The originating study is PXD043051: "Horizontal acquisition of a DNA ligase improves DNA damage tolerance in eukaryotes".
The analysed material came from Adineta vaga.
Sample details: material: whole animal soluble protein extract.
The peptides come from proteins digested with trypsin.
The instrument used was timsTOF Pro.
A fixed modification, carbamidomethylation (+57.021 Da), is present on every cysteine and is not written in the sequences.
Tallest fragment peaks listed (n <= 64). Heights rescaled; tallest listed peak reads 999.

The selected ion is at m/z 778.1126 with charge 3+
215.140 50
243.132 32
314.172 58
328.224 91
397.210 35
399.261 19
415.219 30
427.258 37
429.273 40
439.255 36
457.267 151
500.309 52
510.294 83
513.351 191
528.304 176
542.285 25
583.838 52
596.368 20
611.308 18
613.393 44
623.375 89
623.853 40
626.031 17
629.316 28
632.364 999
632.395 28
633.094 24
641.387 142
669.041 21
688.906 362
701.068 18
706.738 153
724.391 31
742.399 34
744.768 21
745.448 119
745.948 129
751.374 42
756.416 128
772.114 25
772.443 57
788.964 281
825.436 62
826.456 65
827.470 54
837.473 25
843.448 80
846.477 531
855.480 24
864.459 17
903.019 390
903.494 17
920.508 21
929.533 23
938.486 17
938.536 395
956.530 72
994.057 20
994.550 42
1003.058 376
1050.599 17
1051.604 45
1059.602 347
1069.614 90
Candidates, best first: no confident match
Measured neutral mass: 2331.316 Da